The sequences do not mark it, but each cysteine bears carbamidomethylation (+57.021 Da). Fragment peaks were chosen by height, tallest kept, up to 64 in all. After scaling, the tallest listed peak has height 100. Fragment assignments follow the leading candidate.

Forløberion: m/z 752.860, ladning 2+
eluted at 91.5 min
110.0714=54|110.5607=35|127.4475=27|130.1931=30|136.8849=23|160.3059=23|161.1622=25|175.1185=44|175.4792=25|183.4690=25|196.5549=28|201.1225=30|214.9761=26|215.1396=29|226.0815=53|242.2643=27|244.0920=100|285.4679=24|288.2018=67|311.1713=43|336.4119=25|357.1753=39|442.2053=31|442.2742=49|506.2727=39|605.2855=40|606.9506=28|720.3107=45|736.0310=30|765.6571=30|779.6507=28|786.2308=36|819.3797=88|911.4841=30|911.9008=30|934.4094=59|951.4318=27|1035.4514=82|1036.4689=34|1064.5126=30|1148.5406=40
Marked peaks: y(1) +R at 175.12, y(2) +L at 288.20, y(5) +SDD at 605.29, y(6) +D at 720.31, y(7) +V at 819.38, y(8) +D at 934.41, y(9) +T at 1035.45, y(10) +L at 1148.54, b(2) +EN at 244.09, b(3) +I at 357.18, b(2)-H2O at 226.08, int(LT) at 215.14
Ranking:
1. ENILTDVDSDDLR (confident)
Elemental formula: C61H101N17O27 | Intensity explained: 44% | Cleavages seen: 9 of 12 | Protein: Enoyl-CoA hydratase domain-containing protein 3, mitochondrial (ECHDC3, A0A671XYS3) | Residues: 69-81 | Order not shown by the fragments: E1-N2, S9-D11

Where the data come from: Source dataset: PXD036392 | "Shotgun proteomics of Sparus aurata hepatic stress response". Sample: Sparus aurata. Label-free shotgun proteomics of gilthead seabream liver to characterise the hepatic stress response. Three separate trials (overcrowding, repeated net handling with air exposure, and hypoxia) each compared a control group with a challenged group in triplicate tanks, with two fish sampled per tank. Experimental condition: material: liver; trial: overcrowding; time: 54 days. Digestion protease: trypsin. The instrument used was Q Exactive.